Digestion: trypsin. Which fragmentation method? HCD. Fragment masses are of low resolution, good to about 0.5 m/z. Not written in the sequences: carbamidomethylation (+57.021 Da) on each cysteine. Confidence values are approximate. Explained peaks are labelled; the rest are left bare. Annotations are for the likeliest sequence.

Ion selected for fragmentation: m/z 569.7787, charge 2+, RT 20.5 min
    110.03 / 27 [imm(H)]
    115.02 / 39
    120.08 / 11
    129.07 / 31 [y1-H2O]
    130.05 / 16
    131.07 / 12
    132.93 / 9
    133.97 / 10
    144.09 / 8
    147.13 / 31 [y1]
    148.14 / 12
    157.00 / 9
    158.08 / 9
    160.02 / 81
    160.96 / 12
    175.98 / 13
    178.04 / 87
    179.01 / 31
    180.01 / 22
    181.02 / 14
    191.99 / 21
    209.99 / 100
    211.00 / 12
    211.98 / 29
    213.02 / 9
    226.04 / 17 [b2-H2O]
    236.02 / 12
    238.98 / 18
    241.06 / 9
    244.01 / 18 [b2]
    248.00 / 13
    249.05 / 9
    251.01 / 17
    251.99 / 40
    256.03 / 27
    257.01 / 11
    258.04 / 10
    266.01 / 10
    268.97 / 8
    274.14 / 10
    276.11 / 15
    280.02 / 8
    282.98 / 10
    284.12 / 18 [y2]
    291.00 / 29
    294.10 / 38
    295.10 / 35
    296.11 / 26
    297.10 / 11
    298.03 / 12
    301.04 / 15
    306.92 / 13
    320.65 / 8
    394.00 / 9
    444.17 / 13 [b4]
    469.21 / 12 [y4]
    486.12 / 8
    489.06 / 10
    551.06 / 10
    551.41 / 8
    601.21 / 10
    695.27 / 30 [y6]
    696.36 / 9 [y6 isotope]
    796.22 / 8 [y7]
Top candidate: ENVTPEGQHK
P(correct): 80%
Could also be: none